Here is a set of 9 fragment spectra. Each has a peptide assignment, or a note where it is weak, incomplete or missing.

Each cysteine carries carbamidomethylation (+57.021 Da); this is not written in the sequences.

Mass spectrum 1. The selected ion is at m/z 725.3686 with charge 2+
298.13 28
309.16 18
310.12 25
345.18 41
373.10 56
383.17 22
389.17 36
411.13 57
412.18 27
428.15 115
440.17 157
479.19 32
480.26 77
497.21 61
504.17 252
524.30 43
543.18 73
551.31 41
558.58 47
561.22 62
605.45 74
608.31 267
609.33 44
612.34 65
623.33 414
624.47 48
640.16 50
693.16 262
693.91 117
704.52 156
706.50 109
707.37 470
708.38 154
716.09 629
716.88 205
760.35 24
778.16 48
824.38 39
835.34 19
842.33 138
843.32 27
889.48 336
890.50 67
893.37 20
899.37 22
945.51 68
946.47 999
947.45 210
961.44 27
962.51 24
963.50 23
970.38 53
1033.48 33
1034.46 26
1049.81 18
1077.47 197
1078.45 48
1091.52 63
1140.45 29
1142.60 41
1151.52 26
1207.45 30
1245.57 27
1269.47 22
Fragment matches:
mz,ion
310.12,y2 +ER(+6.02)
480.26,y4 +GI
551.31,y5 +A
608.31,y6 +G
889.48,y9 +PAL
946.47,y10 +G
1077.47,y11 +M
1245.57,y13 +PA
623.33,y13(2+)
373.10,b4
504.17,b5 +M
561.22,b6 +G
842.33,b9 +PAL
899.37,b10 +G
970.38,b11 +A
1140.45,b13 +GI
1269.47,b14 +E
543.18,b6-H2O
640.16,b7-H2O
824.38,b9-H2O
345.18,a4
716.09,parent-H2O(2+)
609.33,y6 M+1
843.32,b9 M+1
890.50,y9 M+1
947.45,y10 M+1
1078.45,y11 M+1
Best candidate: M(+15.99)GPAMGPALGAGIER(+6.02)
Reliability: 0.99
Runners-up: -
Bond coverage: 9 of 14
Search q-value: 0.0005
Protein: Heterogeneous nuclear ribonucleoprotein M (HNRNPM, P52272)
Organism: Homo sapiens
Order taken from the database: M1-G2, P3-A4, P7-L9, G12-I13

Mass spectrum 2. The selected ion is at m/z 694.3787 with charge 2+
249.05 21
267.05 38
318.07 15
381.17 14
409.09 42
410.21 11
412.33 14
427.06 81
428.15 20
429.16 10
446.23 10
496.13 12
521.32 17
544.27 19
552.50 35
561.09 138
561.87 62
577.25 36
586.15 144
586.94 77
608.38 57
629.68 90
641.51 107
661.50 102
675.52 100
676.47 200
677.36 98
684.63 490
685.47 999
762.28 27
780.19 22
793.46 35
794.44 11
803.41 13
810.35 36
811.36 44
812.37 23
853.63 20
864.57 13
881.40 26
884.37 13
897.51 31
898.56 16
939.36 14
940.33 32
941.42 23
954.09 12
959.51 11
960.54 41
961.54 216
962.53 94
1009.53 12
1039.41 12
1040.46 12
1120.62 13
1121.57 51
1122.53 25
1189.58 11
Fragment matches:
mz,ion
608.38,y5
793.46,y7 +GQ
961.54,y9 +PA
1121.57,y10 +C
561.09,y10(2+)
629.68,y11(2+) +H
267.05,b2 +EH
427.06,b3 +C
780.19,b7
249.05,b2-H2O
409.09,b3-H2O
577.25,b5-H2O
762.28,b7-H2O
685.47,parent-H2O(2+)
410.21,b3-H2O M+1
428.15,b3 M+1
794.44,y7 M+1
962.53,y9 M+1
1122.53,y10 M+1
Best candidate: EHCPAGQPVK(+4.03)VR(+6.02)
Reliability: 0.99
Runners-up: -
Bond coverage: 5 of 11
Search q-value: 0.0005
Protein: Pre-mRNA-processing-splicing factor 8 (PRPF8, Q6P2Q9)
Organism: Homo sapiens
Order taken from the database: P4-A5, G6-Q7, P8-R12

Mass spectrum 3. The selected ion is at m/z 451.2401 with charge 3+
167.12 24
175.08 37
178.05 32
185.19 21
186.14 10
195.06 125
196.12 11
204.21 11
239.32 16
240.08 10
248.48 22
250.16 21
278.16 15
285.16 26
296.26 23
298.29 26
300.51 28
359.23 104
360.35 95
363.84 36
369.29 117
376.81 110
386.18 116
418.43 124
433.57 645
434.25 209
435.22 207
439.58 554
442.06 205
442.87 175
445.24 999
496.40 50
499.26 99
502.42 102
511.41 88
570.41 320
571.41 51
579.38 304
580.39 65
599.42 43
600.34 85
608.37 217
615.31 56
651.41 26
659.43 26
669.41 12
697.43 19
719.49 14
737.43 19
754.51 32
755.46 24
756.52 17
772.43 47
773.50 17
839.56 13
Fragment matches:
mz,ion
185.19,y1 +R(+10.01)
386.18,y4 +GGS
499.26,y5 +I
250.16,y5(2+)
600.34,y6 +T
369.29,y7(2+) +H
511.41,y9(2+) +FH
579.38,y10(2+) +K(+8.01)
195.06,b2 +GH
615.31,b5 +K(+8.01)FH
376.81,b6(2+) +H
502.42,y9-H2O(2+)
570.41,y10-H2O(2+)
418.43,b7-H2O(2+)
445.24,parent-H2O(3+)
Best candidate: GHK(+8.01)FHHTIGGSR(+10.01)
Reliability: 0.99
Runners-up: -
Bond coverage: 7 of 11
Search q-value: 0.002
Protein: Large ribosomal subunit protein eL15 (RPL15, P61313)
Organism: Homo sapiens
Order taken from the database: G1-H2, F4-H5, G9-S11

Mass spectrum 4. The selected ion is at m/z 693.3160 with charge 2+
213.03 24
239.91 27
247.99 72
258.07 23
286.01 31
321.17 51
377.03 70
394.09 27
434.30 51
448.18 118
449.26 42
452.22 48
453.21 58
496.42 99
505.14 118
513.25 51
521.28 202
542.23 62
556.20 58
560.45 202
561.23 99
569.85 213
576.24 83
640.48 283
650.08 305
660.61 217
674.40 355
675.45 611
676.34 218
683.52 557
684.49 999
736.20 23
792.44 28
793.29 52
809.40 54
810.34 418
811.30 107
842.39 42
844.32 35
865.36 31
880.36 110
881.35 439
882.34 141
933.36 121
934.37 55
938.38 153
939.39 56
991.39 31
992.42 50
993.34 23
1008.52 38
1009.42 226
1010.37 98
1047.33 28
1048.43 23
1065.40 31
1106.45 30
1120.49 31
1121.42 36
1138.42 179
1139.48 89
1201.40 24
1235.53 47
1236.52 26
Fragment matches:
mz,ion
321.17,y2 +K(+8.01)R(+10.01)
434.30,y3 +L
521.28,y4 +S
810.34,y6 +CE
881.35,y7 +A
1009.42,y8 +Q
1138.42,y9 +E
569.85,y9(2+)
247.99,b2 +SC
377.03,b3 +E
576.24,b5 +QA
736.20,b6 +C
1065.40,b9 +ESL
1201.40,b10 +K(+8.01)
792.44,y6-H2O
793.29,y6-NH3
991.39,y8-H2O
992.42,y8-NH3
496.42,y8-H2O(2+)
1120.49,y9-H2O
1121.42,y9-NH3
1047.33,b9-H2O
505.14,b4 or y8(2+)
650.08,y10(2+) or y5
684.49,parent-H2O(2+)
811.30,y6 M+1
882.34,y7 M+1
993.34,y8-NH3 M+1
1010.37,y8 M+1
1048.43,b9-H2O M+1
1139.48,y9 M+1
Best candidate: SCEQACESLK(+8.01)R(+10.01)
Reliability: 0.99
Runners-up: -
Bond coverage: 9 of 10
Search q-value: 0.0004
Protein: Probable helicase with zinc finger domain (HELZ, P42694)
Organism: Homo sapiens
Order taken from the database: S1-C2

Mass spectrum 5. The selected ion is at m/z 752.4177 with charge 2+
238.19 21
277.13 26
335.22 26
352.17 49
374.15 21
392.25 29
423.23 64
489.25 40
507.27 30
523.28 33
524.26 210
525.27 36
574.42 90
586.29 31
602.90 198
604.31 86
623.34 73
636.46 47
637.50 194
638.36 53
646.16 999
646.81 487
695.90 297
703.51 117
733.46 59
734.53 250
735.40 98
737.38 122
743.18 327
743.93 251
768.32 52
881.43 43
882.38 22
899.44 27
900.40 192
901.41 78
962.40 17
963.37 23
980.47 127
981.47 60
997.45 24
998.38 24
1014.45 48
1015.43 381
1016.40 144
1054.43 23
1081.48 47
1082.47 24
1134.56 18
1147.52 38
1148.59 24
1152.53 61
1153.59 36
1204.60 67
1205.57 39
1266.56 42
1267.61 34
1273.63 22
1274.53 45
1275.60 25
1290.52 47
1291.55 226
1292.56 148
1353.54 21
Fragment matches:
mz,ion
238.19,y2 +SK(+4.03)
352.17,y3 +N
423.23,y4 +A
524.26,y5 +T
623.34,y6 +V
737.38,y7 +N
900.40,y8 +Y
1015.43,y9 +D
1147.52,y10 +K(+4.03)
574.42,y10(2+)
1204.60,y11 +G
602.90,y11(2+)
1291.55,y12 +S
646.16,y12(2+)
695.90,y13(2+) +V
489.25,b5
604.31,b6 +D
881.43,b8 +YN
980.47,b9 +V
1081.48,b10 +T
1152.53,b11 +A
1266.56,b12 +N
1353.54,b13 +S
335.22,y3-NH3
507.27,y5-NH3
997.45,y9-H2O
1273.63,y12-H2O
1274.53,y12-NH3
637.50,y12-H2O(2+)
586.29,b6-H2O
962.40,b9-H2O
963.37,b9-NH3
1134.56,b11-H2O
743.18,parent-H2O(2+)
525.27,y5 M+1
901.41,y8 M+1
981.47,b9 M+1
1016.40,y9 M+1
1082.47,b10 M+1
1148.59,y10 M+1
1153.59,b11 M+1
1205.57,y11 M+1
1267.61,b12 M+1
1275.60,y12-NH3 M+1
1292.56,y12 M+1
Best candidate: IVSGK(+4.03)DYNVTANSK(+4.03)
Reliability: 0.99
Runners-up: -
Bond coverage: 13 of 13
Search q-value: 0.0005
Protein: L-lactate dehydrogenase A chain (LDHA, P00338)
Organism: Homo sapiens
Order taken from the database: none

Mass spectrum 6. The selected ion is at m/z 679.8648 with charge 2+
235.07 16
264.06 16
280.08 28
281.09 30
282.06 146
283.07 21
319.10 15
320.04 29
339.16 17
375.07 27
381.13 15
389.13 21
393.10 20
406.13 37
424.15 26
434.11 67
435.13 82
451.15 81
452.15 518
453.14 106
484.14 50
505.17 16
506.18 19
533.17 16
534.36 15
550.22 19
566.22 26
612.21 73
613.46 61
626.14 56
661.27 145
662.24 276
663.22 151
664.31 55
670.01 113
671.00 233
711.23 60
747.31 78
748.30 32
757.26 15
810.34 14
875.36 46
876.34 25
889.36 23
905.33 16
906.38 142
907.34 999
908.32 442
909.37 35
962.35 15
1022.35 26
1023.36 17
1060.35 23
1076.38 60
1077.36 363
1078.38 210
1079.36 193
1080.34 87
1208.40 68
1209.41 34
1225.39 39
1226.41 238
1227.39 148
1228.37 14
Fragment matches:
mz,ion
282.06,y2 +MK(+4.03)
484.14,y4 +SD
612.21,y5 +Q
711.23,y6 +V
907.34,y8 +PV
1022.35,y9 +D
1079.36,y10 +G
1226.41,y11 +F
280.08,b2 +K(+4.03)F
452.15,b4 +GD
747.31,b7 +PVV
875.36,b8 +Q
962.35,b9 +S
1077.36,b10 +D
264.06,y2-H2O
889.36,y8-H2O
319.10,b3-H2O
320.04,b3-NH3
434.11,b4-H2O
435.13,b4-NH3
1060.35,b10-NH3
424.15,a4
671.00,parent-H2O(2+)
453.14,b4 M+1
748.30,b7 M+1
876.34,b8 M+1
908.32,y8 M+1
1023.36,y9 M+1
1078.38,b10 M+1
1080.34,y10 M+1
1227.39,y11 M+1
Best candidate: K(+4.03)FGDPVVQSDMK(+4.03)
Reliability: 0.99
Runners-up: -
Bond coverage: 9 of 11
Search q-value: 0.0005
Protein: Heat shock 70 kDa protein 1A (HSPA1A, P0DMV8)
Organism: Homo sapiens
Order taken from the database: P5-V6, M11-K12

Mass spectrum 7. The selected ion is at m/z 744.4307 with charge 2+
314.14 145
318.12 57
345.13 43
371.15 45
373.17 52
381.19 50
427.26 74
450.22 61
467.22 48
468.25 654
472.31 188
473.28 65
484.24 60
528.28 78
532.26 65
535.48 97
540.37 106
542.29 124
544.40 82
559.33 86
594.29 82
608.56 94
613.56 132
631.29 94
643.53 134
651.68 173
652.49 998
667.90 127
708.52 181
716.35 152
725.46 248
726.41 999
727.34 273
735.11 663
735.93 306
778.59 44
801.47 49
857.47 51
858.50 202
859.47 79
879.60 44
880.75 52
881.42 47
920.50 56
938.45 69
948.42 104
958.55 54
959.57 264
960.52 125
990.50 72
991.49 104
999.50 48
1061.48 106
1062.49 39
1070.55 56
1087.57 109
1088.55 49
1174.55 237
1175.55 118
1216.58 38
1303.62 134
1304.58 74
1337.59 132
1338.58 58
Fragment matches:
mz,ion
314.14,y2 +YK(+4.03)
427.26,y3 +L
540.37,y4 +L
858.50,y7 +GK(+4.03)E
959.57,y8 +T
1087.57,y9 +Q
544.40,y9(2+)
1216.58,y10 +E
1303.62,y11 +S
652.49,y11(2+)
948.42,b9
1061.48,b10 +L
1174.55,b11 +L
1337.59,b12 +Y
1070.55,y9-NH3
535.48,y9-H2O(2+)
643.53,y11-H2O(2+)
373.17,a4
920.50,a9
735.11,parent-H2O(2+)
859.47,y7 M+1
960.52,y8 M+1
1062.49,b10 M+1
1088.55,y9 M+1
1175.55,b11 M+1
1304.58,y11 M+1
1338.58,b12 M+1
Best candidate: AISEQTGK(+4.03)ELLYK(+4.03)
Reliability: 0.99
Runners-up: -
Bond coverage: 9 of 12
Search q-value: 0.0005
Protein: ATP-citrate synthase (ACLY, P53396)
Organism: Homo sapiens
Order taken from the database: A1-I2, G7-E9

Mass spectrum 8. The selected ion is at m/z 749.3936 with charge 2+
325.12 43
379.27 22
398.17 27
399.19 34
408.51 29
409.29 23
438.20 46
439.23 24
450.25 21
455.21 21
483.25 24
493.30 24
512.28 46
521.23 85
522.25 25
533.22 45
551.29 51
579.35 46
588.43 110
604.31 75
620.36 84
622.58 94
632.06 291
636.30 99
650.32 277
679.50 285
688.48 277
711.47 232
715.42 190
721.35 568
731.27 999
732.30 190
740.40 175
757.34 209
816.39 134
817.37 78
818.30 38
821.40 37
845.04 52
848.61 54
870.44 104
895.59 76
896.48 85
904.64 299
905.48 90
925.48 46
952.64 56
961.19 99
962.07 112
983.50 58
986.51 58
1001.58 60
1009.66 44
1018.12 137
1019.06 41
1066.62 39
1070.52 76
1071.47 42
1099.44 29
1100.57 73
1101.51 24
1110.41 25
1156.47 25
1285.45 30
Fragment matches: nothing assigned
Best candidate: no peptide assigned

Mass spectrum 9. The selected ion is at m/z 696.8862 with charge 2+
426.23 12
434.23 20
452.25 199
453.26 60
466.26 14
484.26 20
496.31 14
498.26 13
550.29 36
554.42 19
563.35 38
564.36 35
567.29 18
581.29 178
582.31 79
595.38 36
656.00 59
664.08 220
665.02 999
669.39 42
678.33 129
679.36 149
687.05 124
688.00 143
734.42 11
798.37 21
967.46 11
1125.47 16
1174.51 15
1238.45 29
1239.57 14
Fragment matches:
mz,ion
426.23,y4
798.37,y7 +PM(+15.99)Q
466.26,b4
595.38,b5 +E
967.46,b8 +PM(+15.99)Q
484.26,b8(2+)
1125.47,b10 +TG
563.35,b10(2+)
1238.45,b11 +I
688.00,parent-H2O(2+)
1239.57,b11 M+1
Best candidate: ISVR(+10.01)EPM(+15.99)QTGIK(+8.01)
Reliability: 0.85
Runners-up: something unlisted - 0.15
Bond coverage: 5 of 11
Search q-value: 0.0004
Protein: ATP synthase F(1) complex subunit alpha, mitochondrial (ATP5F1A, P25705)
Organism: Homo sapiens
Order taken from the database: I1-R4, P6-Q8, T9-G10

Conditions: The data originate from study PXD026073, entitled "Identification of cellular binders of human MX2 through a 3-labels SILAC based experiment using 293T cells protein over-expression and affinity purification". Organism of origin: Homo sapiens. The study searches for cellular proteins that bind the interferon-induced antiviral protein MX2 in human 293T cells. Tagged MX2, MX1, the MX2 R11-13A mutant, GFP or GFP fused to the MX2 amino-terminal domain, or empty vector were over-expressed in cells labelled by 3-plex SILAC, affinity purified, pooled and compared by binding protein ratios. Proteolytic enzyme: trypsin. Analysis was carried out on LTQ Orbitrap Velos. Low-resolution MS/MS; allow 0.5 m/z on fragment masses.